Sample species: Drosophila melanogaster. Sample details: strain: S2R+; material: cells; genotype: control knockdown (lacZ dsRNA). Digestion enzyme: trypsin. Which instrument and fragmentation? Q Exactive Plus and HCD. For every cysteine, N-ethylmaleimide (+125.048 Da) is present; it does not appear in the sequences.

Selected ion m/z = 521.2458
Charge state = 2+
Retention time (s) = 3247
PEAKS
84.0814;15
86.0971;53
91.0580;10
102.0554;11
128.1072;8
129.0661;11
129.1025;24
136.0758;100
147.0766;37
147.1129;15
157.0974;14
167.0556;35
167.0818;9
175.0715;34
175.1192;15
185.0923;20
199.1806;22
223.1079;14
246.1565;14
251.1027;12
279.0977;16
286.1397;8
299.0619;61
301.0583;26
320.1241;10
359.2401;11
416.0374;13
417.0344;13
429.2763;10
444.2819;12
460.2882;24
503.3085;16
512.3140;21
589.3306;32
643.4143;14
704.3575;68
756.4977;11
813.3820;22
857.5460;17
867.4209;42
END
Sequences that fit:
- SSYDETIAR (prob. 99%)
Modified residues: none | Molecular formula: C43H68N12O18 | Monoisotopic mass: 1040.4775 Da | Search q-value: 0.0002 | Protein's organism: Drosophila melanogaster | Order taken from the database: none
Ions assigned: 175.1192 y1 +R; 246.1565 y2 +A; 359.2401 y3 +I; 460.2882 y4 +T; 589.3306 y5 +E; 704.3575 y6 +D; 867.4209 y7 +Y; 175.0715 b2 +SS; 320.1241 b3-H2O; 147.0766 a2; 223.1079 int SY-CO; 251.1027 int SY; 279.0977 int YD; 86.0971 immonium L/I; 102.0554 immonium E; 136.0758 immonium Y